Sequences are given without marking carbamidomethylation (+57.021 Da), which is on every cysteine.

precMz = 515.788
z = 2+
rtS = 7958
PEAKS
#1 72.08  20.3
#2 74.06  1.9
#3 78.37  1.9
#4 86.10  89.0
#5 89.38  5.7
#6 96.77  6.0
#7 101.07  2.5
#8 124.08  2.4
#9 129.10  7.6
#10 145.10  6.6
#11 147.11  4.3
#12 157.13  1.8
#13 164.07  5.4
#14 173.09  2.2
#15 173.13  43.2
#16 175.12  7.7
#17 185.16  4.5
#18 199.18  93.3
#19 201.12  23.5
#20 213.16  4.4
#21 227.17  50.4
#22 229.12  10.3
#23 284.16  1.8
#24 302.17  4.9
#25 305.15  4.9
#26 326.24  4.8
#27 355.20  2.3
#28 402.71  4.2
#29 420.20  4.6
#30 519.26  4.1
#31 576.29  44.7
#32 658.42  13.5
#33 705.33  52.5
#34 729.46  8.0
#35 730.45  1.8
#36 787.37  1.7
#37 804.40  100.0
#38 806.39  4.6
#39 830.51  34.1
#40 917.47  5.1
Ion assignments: 175.12 is y1, 420.20 is y3, 519.26 is y4, 576.29 is y5, 705.33 is y6, 804.40 is y7, 402.71 is y7++, 917.47 is y8, 227.17 is b2, 326.24 is b3, 787.37 is y7-NH3, 199.18 is a2, 185.16 is internal-IV-CO, 201.12 is internal-VE-CO, 213.16 is internal-IV, 229.12 is internal-VE, 72.08 is Imm-V, 86.10 is Imm-L/I
Best match: LIVEGVNMR
Match confidence: 99%
Chemical formula: C44H79N13O13S | Theoretical neutral mass: 1029.5641 Da | Matched intensity: 76% | Order taken from the database: N7-M8

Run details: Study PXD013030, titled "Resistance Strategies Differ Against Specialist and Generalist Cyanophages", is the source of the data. Sample details: organism: Synechococcus; treatment: cyanophage infection. Enzymatic digestion was performed using trypsin. Instrument used: Q Exactive. Fragmentation used: HCD.